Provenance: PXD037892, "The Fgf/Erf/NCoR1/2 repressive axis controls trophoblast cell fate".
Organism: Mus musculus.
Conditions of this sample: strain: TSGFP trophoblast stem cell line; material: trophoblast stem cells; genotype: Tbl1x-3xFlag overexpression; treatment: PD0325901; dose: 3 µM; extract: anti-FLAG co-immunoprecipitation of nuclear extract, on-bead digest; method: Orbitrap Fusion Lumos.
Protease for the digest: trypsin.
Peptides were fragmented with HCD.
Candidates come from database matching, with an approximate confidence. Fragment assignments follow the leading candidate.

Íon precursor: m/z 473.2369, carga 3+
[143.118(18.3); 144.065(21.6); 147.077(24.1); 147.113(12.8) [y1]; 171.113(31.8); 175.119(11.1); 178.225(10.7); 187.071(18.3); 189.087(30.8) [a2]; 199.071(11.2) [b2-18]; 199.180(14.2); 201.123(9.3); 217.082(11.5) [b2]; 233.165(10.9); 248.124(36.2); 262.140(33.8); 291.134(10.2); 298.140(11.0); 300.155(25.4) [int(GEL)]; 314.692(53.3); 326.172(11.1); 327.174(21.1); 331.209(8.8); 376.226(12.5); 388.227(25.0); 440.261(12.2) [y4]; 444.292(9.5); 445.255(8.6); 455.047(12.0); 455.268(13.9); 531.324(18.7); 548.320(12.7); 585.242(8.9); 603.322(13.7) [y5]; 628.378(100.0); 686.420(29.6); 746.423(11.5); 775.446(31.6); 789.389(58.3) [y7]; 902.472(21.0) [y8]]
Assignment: DTGELLGEYVGHK [confident, 99%]
Modifications: none | Formula: C62H96N16O22 | Precursor error: +0.3 ppm | Intensity explained: 23% | From protein: WD repeat domain-containing protein 83 (Wdr83, Q9DAJ4) | Taxon: Mus musculus | Observed mass: 1416.689 Da